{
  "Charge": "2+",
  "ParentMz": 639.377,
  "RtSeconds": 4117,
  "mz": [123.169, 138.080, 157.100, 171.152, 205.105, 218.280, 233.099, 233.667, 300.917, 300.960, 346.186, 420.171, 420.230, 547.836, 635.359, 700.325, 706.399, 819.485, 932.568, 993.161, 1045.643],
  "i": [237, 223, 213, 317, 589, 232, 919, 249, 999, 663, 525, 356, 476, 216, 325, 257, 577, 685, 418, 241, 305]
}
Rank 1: TMLILAIFAER
Certainty: secure, 99%
Matched intensity: 48%
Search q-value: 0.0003
Residues the ladder does not order: T1-M2, I7-R11
Fragment annotation: 233.099 b2, 819.485 y7, 205.105 a2, 706.399 y6, 346.186 b3, 932.568 y8, 635.359 y5, 1045.643 y9

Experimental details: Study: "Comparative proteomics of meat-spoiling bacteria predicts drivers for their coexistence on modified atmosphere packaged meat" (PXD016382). Conditions of this sample: material: bacterial cells; medium: meat simulation medium; time: exponential growth phase. Enzyme used for proteolysis: trypsin. The mass spectrometer used was Q Exactive HF-X, with HCD as the fragmentation method.